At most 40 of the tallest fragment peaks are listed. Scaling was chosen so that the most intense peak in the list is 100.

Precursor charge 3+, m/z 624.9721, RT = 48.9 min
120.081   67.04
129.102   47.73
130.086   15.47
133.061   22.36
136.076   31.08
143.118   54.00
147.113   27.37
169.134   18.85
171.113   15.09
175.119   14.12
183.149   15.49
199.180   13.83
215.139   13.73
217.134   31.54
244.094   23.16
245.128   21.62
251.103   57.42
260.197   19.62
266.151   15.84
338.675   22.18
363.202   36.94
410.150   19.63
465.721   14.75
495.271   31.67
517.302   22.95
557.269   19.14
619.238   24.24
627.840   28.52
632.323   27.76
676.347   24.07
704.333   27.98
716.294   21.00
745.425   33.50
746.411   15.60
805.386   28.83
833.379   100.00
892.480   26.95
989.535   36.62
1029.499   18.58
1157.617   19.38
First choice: DYQDPPPAPFIDGAELK
Confidence: 0.98
Modified residues: none | Chemical formula: C86H125N19O28 | Monoisotopic mass: 1871.8941 Da | Error: +0.2 ppm | Share of listed intensity explained: 56% | Bonds covered: 8 of 16 | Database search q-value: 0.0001
Labelled peaks:
imm. F: 120.081
y1-H2O: 129.102
y1-NH3: 130.086
imm. Y: 136.076
y1: 147.113
PF-CO internal: 217.134
QD internal: 244.094
PF internal: 245.128
a2: 251.103
y2: 260.197
PPA internal: 266.151
PPPA internal: 363.202
y9²⁺: 495.271
y5: 517.302
b5: 619.238
y12²⁺: 627.840
y6: 632.323
b6: 716.294
y8: 892.480
y9: 989.535
y11: 1157.617

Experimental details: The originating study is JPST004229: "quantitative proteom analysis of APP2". Species: Arabidopsis thaliana. The study examines how Rubisco large subunit (RbcL) in Arabidopsis is processed at its N-terminus by chloroplast aminopeptidases (MetAP1C, AMPP2) and the acetyltransferase GNAT7. It asks how disrupting this pathway affects Rubisco assembly, stimulation and stability. This dataset is a quantitative proteome analysis related to AMPP2. The proteins had been digested by trypsin. Acquisition: HCD on Orbitrap Exploris 480.